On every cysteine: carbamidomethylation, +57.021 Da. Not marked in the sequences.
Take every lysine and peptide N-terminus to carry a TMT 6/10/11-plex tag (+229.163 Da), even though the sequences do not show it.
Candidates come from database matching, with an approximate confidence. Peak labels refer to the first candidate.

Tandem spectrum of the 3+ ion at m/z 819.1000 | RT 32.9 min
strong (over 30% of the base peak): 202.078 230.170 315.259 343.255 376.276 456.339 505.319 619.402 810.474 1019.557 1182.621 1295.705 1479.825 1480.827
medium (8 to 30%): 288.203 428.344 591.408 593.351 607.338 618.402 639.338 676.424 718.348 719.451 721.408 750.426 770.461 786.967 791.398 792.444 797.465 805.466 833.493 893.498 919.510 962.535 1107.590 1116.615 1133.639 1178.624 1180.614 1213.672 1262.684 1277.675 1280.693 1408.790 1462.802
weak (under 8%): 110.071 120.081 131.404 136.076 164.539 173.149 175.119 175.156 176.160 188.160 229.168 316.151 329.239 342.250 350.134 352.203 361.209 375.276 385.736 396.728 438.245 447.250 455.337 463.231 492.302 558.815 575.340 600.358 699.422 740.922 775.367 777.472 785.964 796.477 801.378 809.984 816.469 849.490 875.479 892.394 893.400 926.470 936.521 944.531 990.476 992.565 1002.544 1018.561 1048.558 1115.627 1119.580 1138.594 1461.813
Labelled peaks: 230.170 = cleaved tag; 750.426 = y6; 1107.590 = b8; 288.203 = y2; 1116.615 = y10-CH4SO; 639.338 = y11²⁺; 792.444 = b5; 607.338 = y11-CH4SO²⁺; 721.408 = b4; 1178.624 = b9; 1213.672 = y11-CH4SO; 893.498 = b6; 593.351 = b3; 1277.675 = y11; 1180.614 = y10; 936.521 = y8; 875.479 = b6-H2O; 136.076 = imm Y; 492.302 = b2; 329.239 = b1; 992.565 = b7; 175.119 = y1; 110.071 = imm H; 575.340 = b3-H2O; 849.490 = y7
Suggested sequence: VYTQATVDAPPM(ox)SVPHLDLR, high
Formula: C106[13C]4H176N27[15N]O33S
Calculated monoisotopic mass: 2454.2780 Da
Intensity explained: 24%
Backbone bonds with an ion: 15 of 19
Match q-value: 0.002
Order not fixed by the main ion series: P11-M12, P15-D18
Likely interfering peptide: LLYGENTIEK, charge 2, m/z 819.48; its peaks: 376.276 = y1; 456.339 = b2; 505.319 = y2; 618.402 = y3; 619.402 = b3; 676.424 = b4; 719.451 = y4; 805.466 = b5; 833.493 = y5; 919.510 = b6; 962.535 = y6; 1019.557 = y7; 1133.639 = b8; 1182.621 = y8; 1262.684 = b9; 1295.705 = y9

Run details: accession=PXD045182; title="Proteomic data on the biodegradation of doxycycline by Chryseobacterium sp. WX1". Species: Chryseobacterium sp. P567. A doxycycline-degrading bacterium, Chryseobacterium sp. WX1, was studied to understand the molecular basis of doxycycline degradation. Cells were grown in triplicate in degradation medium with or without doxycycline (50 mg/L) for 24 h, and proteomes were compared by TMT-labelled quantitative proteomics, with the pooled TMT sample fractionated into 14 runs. Conditions of this sample: strain: WX1; material: cells; time: 24 h; medium: doxycycline degradation medium. Peptides were generated by digestion with trypsin. For these measurements the instrument was Orbitrap Exploris 480 and fragmentation was done by HCD.